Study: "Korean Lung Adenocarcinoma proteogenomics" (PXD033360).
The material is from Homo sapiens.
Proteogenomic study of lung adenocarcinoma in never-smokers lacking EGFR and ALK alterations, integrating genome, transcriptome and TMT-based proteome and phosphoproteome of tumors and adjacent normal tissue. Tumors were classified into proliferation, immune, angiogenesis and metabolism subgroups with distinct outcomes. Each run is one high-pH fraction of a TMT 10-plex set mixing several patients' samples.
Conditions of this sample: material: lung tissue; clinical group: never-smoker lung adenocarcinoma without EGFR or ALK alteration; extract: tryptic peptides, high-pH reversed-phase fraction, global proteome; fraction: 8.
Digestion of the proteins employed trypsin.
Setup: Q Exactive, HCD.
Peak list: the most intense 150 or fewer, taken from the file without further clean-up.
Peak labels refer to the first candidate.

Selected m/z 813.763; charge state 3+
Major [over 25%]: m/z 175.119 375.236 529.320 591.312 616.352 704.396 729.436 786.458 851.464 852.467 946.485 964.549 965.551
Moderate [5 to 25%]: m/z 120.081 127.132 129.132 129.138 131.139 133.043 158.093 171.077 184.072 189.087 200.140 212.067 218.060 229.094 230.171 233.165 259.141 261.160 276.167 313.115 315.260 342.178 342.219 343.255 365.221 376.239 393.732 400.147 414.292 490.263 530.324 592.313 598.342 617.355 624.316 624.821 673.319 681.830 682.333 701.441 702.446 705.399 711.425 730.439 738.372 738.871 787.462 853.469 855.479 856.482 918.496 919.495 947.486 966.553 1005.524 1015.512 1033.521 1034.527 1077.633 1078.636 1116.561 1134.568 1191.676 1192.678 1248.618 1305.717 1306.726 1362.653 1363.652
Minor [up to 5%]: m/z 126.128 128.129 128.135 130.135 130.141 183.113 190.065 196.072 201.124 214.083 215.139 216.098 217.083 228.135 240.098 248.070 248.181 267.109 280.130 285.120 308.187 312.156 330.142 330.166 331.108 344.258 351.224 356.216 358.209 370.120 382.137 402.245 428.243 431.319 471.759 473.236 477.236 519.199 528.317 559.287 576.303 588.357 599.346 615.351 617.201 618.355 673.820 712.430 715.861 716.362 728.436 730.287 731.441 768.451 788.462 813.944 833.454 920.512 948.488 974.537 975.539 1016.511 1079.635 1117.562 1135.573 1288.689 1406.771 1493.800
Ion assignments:
ion	m/z
y(1)	175.119
y(2)	276.167
y(3)	375.236
y(4)	490.263
y(5)	591.312
y(6)	704.396
y(7)	851.464
y(8)	964.549
y(9)	1077.633
y(10)	1191.676
y(11)	1305.717
y(12)	1406.771
y(13)	1493.800
b(1)	343.255
b(2)	414.292
b(3)	529.320
b(4)	616.352
b(5)	729.436
b(6)	786.458
b(7)	946.485
b(8)	1033.521
b(9)	1134.568
b(10)	1248.618
b(11)	1362.653
y(1)-NH3	158.093
y(2)-NH3	259.141
y(3)-NH3	358.209
y(4)-NH3	473.236
y(7)-H2O	833.454
y(11)-NH3	1288.689
b(4)-H2O	598.342
b(5)-H2O	711.425
b(6)-H2O	768.451
b(8)-H2O	1015.512
b(9)-H2O	1116.561
a(1)	315.260
a(4)	588.357
a(5)	701.441
a(7)	918.496
a(8)	1005.524
internal ST-H2O	171.077
internal SI-H2O	183.113
internal ST	189.087
internal GC(cam)-CO	190.065
internal NI-CO	200.140
internal SI	201.124
internal LT	215.139
internal TN	216.098
internal TD	217.083
internal GC(cam)	218.060
internal NI	228.135
internal NN	229.094
internal LF-CO	233.165
internal C(cam)S	248.070
internal LF	261.160
internal LTD-H2O	312.156
internal TNN	330.142
internal LTD	330.166
internal NNI	342.178
internal FLTD	477.236
imm. F	120.081
imm. C(cam)	133.043
whole tag	230.171
tag reporter	126.128
tag reporter	127.132
tag reporter	128.129
tag reporter	128.135
tag reporter	129.132
tag reporter	129.138
tag reporter	130.135
tag reporter	130.141
tag reporter	131.139
b(1) 13C	344.258
y(3) 13C	376.239
b(3) 13C	530.324
y(5) 13C	592.313
b(4)-H2O 13C	599.346
b(4) 13C	617.355
b(4) 13C2	618.355
a(5) 13C	702.446
y(6) 13C	705.399
b(5)-H2O 13C	712.430
b(5) 13C	730.439
b(5) 13C2	731.441
b(6) 13C	787.462
b(6) 13C2	788.462
y(7) 13C	852.467
y(7) 13C2	853.469
a(7) 13C	919.495
b(7) 13C	947.486
b(7) 13C2	948.488
y(8) 13C	965.551
y(8) 13C2	966.553
b(8)-H2O 13C	1016.511
b(8) 13C	1034.527
y(9) 13C	1078.636
y(9) 13C2	1079.635
b(9)-H2O 13C	1117.562
b(9) 13C	1135.573
y(10) 13C	1192.678
y(11) 13C	1306.726
b(11) 13C	1363.652
Peptide call: (tmt)-IADSIGC(cam)STNNILFLTDVTR
Estimated confidence: 99%
Elemental formula: C102[13C]4H176N27[15N]O35S
Matched intensity: 86%
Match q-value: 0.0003
Protein: Enolase-phosphatase E1 (ENOPH1, Q9UHY7)